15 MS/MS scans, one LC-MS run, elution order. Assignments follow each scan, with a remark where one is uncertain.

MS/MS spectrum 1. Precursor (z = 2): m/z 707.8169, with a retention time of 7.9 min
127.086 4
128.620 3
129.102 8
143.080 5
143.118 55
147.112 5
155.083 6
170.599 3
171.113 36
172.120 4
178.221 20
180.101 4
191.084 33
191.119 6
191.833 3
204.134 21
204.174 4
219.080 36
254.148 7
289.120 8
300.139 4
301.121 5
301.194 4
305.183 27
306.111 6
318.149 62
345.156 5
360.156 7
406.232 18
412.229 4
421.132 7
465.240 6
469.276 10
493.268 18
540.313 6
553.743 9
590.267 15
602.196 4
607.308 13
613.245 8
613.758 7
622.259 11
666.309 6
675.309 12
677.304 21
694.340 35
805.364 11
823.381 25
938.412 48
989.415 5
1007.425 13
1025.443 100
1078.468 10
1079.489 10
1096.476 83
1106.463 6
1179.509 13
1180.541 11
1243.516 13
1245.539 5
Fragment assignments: 147.112 is y1, 204.134 is y2, 305.183 is y3, 406.232 is y4, 493.268 is y5, 607.308 is y6, 694.340 is y7, 823.381 is y8, 938.412 is y9, 1025.443 is y10, 1096.476 is y11, 1243.516 is y12, 622.259 is y12^2, 171.113 is b2, 318.149 is b3, 129.102 is y1-H2O, 590.267 is y6-NH3, 677.304 is y7-NH3, 805.364 is y8-H2O, 1007.425 is y10-H2O, 1078.468 is y11-H2O, 1179.509 is y12-CH4SO, 613.245 is y12-H2O^2, 613.758 is y12-NH3^2, 254.148 is b3-CH4SO, 300.139 is b3-H2O, 143.118 is a2, 191.084 is int. M[Oxidation]A-CO, 219.080 is int. M[Oxidation]A, 306.111 is int. M[Oxidation]AS
First choice: GIM[Oxidation]ASDESNSTTGK via the M+1 peak [high, 99%]
Mods: oxidation on M3
Molecular formula: C54H92N16O26S
Bond coverage: 12 of 13
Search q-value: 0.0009
Order not fixed by the main ion series: G1-I2

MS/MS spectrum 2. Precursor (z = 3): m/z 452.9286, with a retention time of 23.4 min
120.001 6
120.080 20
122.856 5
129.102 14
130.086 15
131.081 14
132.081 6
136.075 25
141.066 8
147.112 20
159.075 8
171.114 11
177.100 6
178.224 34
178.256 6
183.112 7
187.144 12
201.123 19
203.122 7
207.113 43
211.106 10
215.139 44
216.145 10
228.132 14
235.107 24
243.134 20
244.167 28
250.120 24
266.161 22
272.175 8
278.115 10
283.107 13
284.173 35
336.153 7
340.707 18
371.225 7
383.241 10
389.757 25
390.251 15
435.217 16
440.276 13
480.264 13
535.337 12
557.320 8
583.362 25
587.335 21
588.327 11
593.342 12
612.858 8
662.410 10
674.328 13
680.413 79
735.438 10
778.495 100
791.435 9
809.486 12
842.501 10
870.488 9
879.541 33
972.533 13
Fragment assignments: 147.112 is y1, 244.167 is y2, 778.495 is y7, 389.757 is y7^2, 879.541 is y8, 440.276 is y8^2, 557.320 is y10^2, 243.134 is b2, 129.102 is y1-H2O, 130.086 is y1-NH3, 215.139 is a2, 336.153 is int. SFT, 535.337 is int. PARPL, 120.080 is F immonium
First choice: LESFTPARPLPK via the M+1 peak [medium, 70%]

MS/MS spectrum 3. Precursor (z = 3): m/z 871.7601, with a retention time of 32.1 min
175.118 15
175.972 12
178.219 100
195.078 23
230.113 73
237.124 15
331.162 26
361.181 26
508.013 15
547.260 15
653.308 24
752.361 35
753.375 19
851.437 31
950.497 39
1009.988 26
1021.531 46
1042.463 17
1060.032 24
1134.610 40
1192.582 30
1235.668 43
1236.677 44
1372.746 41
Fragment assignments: 175.118 is y1, 361.181 is y3, 752.361 is y6, 851.437 is y7, 950.497 is y8, 1021.531 is y9, 1134.610 is y10, 1235.668 is y11, 1372.746 is y12, 1060.032 is y19^2, 230.113 is b2, 331.162 is b3, 1236.677 is y11 M+1
First choice: TQTYTTTSNNQHTLAVVVYEGER via the M+1 peak [high, 98%]
Mods: none
Molecular formula: C111H174N32O41
Bond coverage: 12 of 22
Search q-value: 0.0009
Order not fixed by the main ion series: T1-Q2, T5-Q11, V18-E20, G21-E22

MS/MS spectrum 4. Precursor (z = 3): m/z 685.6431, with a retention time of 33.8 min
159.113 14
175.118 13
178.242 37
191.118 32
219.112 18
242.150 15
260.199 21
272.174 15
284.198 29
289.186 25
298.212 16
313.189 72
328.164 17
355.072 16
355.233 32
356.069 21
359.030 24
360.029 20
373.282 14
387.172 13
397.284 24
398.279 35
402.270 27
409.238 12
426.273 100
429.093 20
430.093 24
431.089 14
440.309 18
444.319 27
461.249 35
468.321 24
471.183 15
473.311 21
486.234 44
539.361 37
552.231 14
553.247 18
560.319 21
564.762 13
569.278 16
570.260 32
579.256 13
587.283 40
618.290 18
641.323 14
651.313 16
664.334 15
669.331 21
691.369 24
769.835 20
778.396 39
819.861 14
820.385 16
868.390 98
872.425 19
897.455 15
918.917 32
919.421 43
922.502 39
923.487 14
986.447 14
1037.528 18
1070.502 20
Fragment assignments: 175.118 is y1, 461.249 is y4, 560.319 is y5, 691.369 is y6, 778.396 is y7, 819.861 is y14^2, 868.390 is y15^2, 918.917 is y16^2, 219.112 is b2, 191.118 is a2, 919.421 is y16^2 M+1
First choice: AFTPTQSEETYSMVTANR, carrying a sodium ion in place of a proton (+21.982 Da) at an undetermined site [low, 40%]

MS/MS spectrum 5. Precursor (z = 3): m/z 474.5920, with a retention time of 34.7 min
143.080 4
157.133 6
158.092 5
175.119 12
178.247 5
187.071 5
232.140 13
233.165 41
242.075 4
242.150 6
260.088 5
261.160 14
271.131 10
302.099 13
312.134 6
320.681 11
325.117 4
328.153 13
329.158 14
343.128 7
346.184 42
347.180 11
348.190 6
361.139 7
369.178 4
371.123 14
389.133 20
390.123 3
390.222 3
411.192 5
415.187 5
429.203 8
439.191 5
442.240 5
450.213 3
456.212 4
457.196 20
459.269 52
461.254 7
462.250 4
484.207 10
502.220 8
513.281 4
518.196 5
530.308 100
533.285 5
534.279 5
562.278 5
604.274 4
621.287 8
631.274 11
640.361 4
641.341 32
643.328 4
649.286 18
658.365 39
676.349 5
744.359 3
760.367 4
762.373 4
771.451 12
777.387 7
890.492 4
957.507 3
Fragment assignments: 175.119 is y1, 232.140 is y2, 346.184 is y3, 459.269 is y4, 530.308 is y5, 658.365 is y6, 771.451 is y7, 957.507 is y9, 261.160 is b2, 348.190 is b3, 649.286 is b6, 762.373 is b7, 158.092 is y1-NH3, 329.158 is y3-NH3, 442.240 is y4-NH3, 513.281 is y5-NH3, 641.341 is y6-NH3, 631.274 is b6-H2O, 744.359 is b7-H2O, 233.165 is a2, 621.287 is a6, 187.071 is int. GE, 242.150 is int. LQ, 260.088 is int. SN[Deamidated]G, 302.099 is int. N[Deamidated]GE, 389.133 is int. SN[Deamidated]GE, 415.187 is int. N[Deamidated]GEL
First choice: FLSN[Deamidated]GELQAINGR via the M+2 peak [medium, 80%]; else FLSNGELQAINGR via the M+3 peak [very low, 5%]
Either deamidation, or the instrument picked a heavier isotope.

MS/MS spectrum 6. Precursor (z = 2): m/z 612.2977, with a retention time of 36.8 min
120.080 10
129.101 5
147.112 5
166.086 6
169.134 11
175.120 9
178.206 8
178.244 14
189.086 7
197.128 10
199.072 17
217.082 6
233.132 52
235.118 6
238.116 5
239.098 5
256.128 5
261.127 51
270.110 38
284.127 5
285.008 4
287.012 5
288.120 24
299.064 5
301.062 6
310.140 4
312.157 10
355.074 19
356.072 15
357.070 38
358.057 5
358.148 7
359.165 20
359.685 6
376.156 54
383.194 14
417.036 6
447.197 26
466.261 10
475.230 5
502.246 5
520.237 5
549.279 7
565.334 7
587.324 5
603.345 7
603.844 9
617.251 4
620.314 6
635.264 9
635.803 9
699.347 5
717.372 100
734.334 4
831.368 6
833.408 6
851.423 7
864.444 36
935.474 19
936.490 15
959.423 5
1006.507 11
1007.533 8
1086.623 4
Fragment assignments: 175.120 is y1, 549.279 is y4, 620.314 is y5, 717.372 is y6, 864.444 is y7, 935.474 is y8, 1006.507 is y9, 217.082 is b2, 288.120 is b3, 199.072 is b2-H2O, 270.110 is b3-H2O, 189.086 is a2, 256.128 is int. PAS, 120.080 is F immonium
First choice: DTAAFPASWTR via the M+1 peak [high, 99%]
Mods: none
Molecular formula: C55H79N15O17
Bond coverage: 7 of 10
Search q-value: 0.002
Order not fixed by the main ion series: D1-T2, S8-T10

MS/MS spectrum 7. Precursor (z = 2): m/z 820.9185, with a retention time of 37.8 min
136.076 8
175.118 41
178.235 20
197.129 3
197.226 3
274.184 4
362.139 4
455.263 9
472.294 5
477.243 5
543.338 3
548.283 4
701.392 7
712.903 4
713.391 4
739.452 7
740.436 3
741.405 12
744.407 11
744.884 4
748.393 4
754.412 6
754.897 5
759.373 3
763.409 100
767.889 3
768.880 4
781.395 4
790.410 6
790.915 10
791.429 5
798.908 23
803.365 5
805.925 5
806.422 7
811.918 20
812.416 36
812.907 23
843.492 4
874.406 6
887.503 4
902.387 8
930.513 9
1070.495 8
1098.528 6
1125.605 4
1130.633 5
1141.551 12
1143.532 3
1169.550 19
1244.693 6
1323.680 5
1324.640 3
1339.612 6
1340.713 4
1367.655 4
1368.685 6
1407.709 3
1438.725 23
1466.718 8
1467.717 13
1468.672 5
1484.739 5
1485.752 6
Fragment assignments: no assignments
First choice: unknown

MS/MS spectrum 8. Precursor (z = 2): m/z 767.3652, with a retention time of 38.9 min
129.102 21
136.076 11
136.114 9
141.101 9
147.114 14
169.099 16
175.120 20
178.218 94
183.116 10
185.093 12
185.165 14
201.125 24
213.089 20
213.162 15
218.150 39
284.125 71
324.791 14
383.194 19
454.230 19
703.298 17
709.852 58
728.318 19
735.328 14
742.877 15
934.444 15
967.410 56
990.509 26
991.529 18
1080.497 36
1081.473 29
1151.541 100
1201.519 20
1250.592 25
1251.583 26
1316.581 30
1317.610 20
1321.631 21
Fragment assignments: 147.114 is y1, 218.150 is y2, 967.410 is y8, 1080.497 is y9, 1151.541 is y10, 1250.592 is y11, 1321.631 is y12, 709.852 is y13^2, 213.089 is b2, 284.125 is b3, 383.194 is b4, 454.230 is b5, 1316.581 is b12, 129.102 is y1-H2O, 201.125 is y2-NH3, 185.093 is a2, 169.099 is int. PA, 136.076 is Y immonium
First choice: DPAVAIYSFQSDAK plus a sodium ion in place of a proton (+21.982 Da), site not determined [fairly high, 90%]

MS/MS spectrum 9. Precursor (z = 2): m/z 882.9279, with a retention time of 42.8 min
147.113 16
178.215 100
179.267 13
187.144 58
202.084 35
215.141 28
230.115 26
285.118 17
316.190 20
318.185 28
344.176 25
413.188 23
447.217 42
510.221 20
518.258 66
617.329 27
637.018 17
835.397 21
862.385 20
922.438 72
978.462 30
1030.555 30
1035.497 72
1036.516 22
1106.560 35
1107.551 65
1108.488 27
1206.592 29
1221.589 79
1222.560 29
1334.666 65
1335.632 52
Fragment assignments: 147.113 is y1, 447.217 is y4, 518.258 is y5, 617.329 is y6, 835.397 is y8, 922.438 is y9, 1035.497 is y10, 1106.560 is y11, 1221.589 is y12, 1334.666 is y13, 202.084 is b2, 285.118 is b3-H2O, 230.115 is int. TQ
First choice: SNTQLDALSSMVAEGNK [high, 99%]
Mods: none
Molecular formula: C71H121N21O29S
Precursor error: +3.0 ppm
Bond coverage: 11 of 16
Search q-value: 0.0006
Peptide ends: one end was not made by the enzyme
Order not fixed by the main ion series: S1-N2, T3-Q4, S10-M11, E14-N16

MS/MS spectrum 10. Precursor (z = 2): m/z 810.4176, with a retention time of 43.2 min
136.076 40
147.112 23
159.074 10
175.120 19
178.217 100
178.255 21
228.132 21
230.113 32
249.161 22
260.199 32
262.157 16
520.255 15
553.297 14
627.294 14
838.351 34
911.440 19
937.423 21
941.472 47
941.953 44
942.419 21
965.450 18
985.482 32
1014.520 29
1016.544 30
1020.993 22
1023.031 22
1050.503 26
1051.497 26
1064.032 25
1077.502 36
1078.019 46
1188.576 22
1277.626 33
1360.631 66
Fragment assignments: 147.112 is y1, 260.199 is y2, 838.351 is y8, 937.423 is y9, 1050.503 is y10, 1277.626 is y12, 159.074 is b2, 230.113 is b3, 1016.544 is b10, 1188.576 is b12, 1360.631 is b14, 553.297 is b6-NH3
First choice: SAAINIIVPDGDGDIK with a sodium ion in place of a proton (+21.982 Da) (unlocalised) [fairly high, 90%]

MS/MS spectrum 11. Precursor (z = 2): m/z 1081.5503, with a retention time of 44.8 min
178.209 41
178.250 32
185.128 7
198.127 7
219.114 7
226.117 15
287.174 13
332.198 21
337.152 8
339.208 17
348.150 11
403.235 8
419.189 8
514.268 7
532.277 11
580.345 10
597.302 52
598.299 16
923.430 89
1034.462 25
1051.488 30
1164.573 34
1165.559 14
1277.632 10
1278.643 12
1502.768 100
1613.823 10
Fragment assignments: 597.302 is y5, 923.430 is y9, 1051.488 is y10, 1164.573 is y11, 1277.632 is y12, 1502.768 is y14, 185.128 is b2, 332.198 is b3, 403.235 is b4, 532.277 is b5, 1034.462 is y10-NH3, 1613.823 is y15-NH3, 514.268 is b5-H2O, 198.127 is int. QP-CO, 219.114 is int. FA, 226.117 is int. QP, 580.345 is int. PQLIQ, 1278.643 is y12 M+1
First choice: ALFAEQPQLIQPGGN[Deamidated]AYTSR [high, 98%]
Mods: deamidation on N15
Molecular formula: C96H148N26O31
Precursor error: +2.6 ppm
Bond coverage: 10 of 19
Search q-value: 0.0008
Order not fixed by the main ion series: A1-L2, P7-Q8, P12-N15, A16-R20

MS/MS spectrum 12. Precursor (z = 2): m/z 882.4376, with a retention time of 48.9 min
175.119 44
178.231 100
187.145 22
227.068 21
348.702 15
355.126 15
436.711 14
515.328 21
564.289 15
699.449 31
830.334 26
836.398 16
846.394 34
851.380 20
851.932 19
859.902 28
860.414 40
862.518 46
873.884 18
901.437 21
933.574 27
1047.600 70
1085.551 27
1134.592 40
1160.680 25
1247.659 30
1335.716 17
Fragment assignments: 175.119 is y1, 515.328 is y4, 699.449 is y6, 862.518 is y7, 1047.600 is y9, 1160.680 is y10, 227.068 is b2-H2O, 355.126 is b3-H2O
First choice: EDQDDINAYALLVQR via the M+1 peak [fairly high, 90%]
Mods: none
Molecular formula: C75H119N21O28
Bond coverage: 6 of 14
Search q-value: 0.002
Order not fixed by the main ion series: E1-D5, N7-A8, A10-L11, L12-Q14

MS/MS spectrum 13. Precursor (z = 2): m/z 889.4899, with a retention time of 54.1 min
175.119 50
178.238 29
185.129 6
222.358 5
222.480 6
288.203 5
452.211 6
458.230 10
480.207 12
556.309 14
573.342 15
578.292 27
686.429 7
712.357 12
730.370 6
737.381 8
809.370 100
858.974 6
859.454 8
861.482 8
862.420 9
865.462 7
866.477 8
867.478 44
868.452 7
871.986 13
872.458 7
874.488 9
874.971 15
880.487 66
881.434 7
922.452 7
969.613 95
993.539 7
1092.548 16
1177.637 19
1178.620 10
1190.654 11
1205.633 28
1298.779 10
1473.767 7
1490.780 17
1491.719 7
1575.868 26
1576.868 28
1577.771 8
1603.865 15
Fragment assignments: 175.119 is y1, 288.203 is y2, 573.342 is y5, 686.429 is y6, 969.613 is y9, 1298.779 is y12, 185.129 is b2, 480.207 is b5, 809.370 is b8, 922.452 is b9, 1092.548 is b11, 1205.633 is b12, 1490.780 is b15, 1603.865 is b16, 556.309 is y5-NH3, 452.211 is a5, 1575.868 is a16, 880.487 is precursor-H2O^2, 1576.868 is a16 M+1
First choice: LASGELTDIVAIPTSIR plus a sodium ion in place of a proton (+21.982 Da), site not determined [fairly high, 90%]

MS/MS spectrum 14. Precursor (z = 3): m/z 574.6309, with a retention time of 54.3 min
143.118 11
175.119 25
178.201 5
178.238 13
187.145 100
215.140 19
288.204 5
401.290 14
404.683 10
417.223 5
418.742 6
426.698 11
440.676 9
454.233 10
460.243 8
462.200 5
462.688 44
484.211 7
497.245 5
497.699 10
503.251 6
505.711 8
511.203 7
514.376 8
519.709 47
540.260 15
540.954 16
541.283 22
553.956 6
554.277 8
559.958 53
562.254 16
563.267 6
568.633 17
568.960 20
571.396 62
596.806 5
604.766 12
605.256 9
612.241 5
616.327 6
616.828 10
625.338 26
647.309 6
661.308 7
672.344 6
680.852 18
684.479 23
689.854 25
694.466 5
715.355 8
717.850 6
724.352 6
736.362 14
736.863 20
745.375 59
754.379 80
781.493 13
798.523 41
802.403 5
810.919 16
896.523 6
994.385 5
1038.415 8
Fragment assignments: 175.119 is y1, 288.204 is y2, 401.290 is y3, 514.376 is y4, 571.396 is y5, 684.479 is y6, 798.523 is y7, 625.338 is y12^2, 689.854 is y13^2, 460.243 is y13^3, 754.379 is y14^2, 503.251 is y14^3, 810.919 is y15^2, 540.954 is y15^3, 215.140 is b2, 1038.415 is b10, 781.493 is y7-NH3, 616.327 is y12-H2O^2, 616.828 is y12-NH3^2, 680.852 is y13-H2O^2, 745.375 is y14-H2O^2, 802.403 is y15-NH3^2, 187.145 is a2, 568.633 is precursor-H2O^3, 568.960 is precursor-NH3^3, 541.283 is y15^3 M+1
First choice: TLEEGLAGDNIGILLR with a calcium ion in place of two protons (+37.947 Da) (unlocalised) [fairly high, 90%]

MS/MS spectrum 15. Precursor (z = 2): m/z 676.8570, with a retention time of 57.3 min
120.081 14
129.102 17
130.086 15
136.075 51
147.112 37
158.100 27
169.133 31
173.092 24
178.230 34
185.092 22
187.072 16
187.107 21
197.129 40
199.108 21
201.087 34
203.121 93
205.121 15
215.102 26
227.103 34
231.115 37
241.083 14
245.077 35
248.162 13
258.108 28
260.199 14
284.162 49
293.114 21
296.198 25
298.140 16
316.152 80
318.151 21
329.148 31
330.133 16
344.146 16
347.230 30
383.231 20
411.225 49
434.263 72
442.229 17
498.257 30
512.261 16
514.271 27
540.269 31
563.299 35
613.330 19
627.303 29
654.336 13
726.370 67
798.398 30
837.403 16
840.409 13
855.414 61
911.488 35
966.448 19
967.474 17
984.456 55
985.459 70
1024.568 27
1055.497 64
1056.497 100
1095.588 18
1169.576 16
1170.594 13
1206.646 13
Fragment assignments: 147.112 is y1, 248.162 is y2, 798.398 is y8, 911.488 is y9, 1024.568 is y10, 1095.588 is y11, 187.072 is b2, 258.108 is b3, 329.148 is b4, 442.229 is b5, 129.102 is y1-H2O, 130.086 is y1-NH3
First choice: DAAALISAVEAATK, carrying a sodium ion in place of a proton (+21.982 Da) at an undetermined site [low, 40%]

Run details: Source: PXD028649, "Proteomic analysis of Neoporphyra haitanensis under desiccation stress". Species: Pyropia haitanensis. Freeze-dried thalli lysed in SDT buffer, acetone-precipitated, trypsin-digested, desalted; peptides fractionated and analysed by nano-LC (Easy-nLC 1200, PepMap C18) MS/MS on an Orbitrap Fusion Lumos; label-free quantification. Recorded for this sample: material: thalli; treatment: desiccation to 5% relative water content. Proteins were cut into peptides with trypsin. Precursors were fragmented using HCD; instrument: Orbitrap Fusion Lumos.